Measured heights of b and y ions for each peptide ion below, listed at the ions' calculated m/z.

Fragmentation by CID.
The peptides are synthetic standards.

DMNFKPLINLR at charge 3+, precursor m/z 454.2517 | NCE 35
247.075	7	b2+
258.169	1	y4++
361.118	2	b3+
363.237	7	y6++
402.246	7	y3+
427.285	7	y7++
480.255	2	b8++
500.819	17	y8++
508.186	2	b4+
515.330	4	y4+
557.840	100	y9++
628.414	6	y5+
725.467	2	y6+
846.418	1	b7+

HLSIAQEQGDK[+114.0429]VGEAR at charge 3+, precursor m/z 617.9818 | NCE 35
175.119	1	y1+
246.156	30	y2+
251.150	27	b2+
261.655	2	b5++
325.685	3	b6++
338.182	3	b3+
375.199	7	y3+
387.217	13	y6++
390.206	6	b7++
432.220	64	y4+
444.730	5	y7++
451.266	11	b4+
473.241	15	y8++
482.746	3	b9++
522.303	20	b5+
531.289	36	y5+
537.270	4	y9++
540.259	2	b10++
601.792	9	y10++
650.362	23	b6+
661.328	8	b11++
665.821	3	y11++
701.339	20	y12++
710.863	8	b12++
739.373	1	b13++
757.882	7	y13++
773.426	12	y6+
779.405	20	b7+
801.398	100	y14++
803.895	17	b14++
839.413	5	b15++
857.940	20	y15++
888.453	7	y7+
907.463	18	b8+
945.475	27	y8+
964.485	5	b9+
1073.533	6	y9+
1079.512	8	b10+
1202.576	4	y10+

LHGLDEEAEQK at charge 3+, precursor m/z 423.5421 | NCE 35
147.113	4	y1+
238.129	17	y4++
251.150	2	b2+
268.645	12	b5++
275.171	10	y2+
302.650	7	y5++
308.172	3	b3+
333.166	29	b6++
367.172	9	y6++
397.688	74	b7++
404.214	36	y3+
433.206	17	b8++
475.251	100	y4+
497.727	19	b9++
536.283	21	b5+
561.757	21	b10++
604.294	25	y5+
665.325	21	b6+
733.336	2	y6+
794.368	10	b7+
865.405	1	b8+

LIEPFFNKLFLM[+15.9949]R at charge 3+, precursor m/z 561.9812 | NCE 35
227.175	21	b2+
291.657	2	y4++
322.154	2	y2+
348.199	2	y5++
356.218	15	b3+
435.238	12	y3+
469.268	7	y7++
495.276	3	b8++
542.802	9	y8++
551.818	3	b9++
582.307	13	y4+
600.339	2	b5+
616.336	4	y9++
625.353	2	b10++
664.863	73	y10++
681.895	1	b11++
695.391	8	y5+
729.384	100	y11++
747.408	9	b6+
785.926	16	y12++
989.545	1	b8+

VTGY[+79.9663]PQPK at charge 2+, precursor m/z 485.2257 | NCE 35
201.123	22	b2+
244.166	4	y2+
385.168	31	y6++
435.691	50	y7++
469.277	49	y4+
501.174	28	b4+
712.307	4	y5+
726.286	6	b6+
769.328	100	y6+
870.376	13	y7+

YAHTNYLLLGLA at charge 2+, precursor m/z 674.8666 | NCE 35
203.139	1	y2+
260.160	3	y3+
373.245	5	y4+
473.214	1	b4+
486.329	3	y5+
488.748	2	b8++
545.290	4	b9++
557.816	4	y10++
573.801	67	b10++
587.257	4	b5+
593.335	2	y11++
599.413	4	y6+
630.343	100	b11++
750.321	1	b6+
762.476	1	y7+
863.405	4	b7+
976.489	10	b8+
977.567	5	y9+
1089.573	13	b9+
1146.594	20	b10+

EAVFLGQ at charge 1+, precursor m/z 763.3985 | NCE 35
300.155	6	b3+
317.182	17	y3+
447.224	21	b4+
464.250	58	y4+
560.308	100	b5+
563.319	18	y5+
617.329	84	b6+
634.356	3	y6+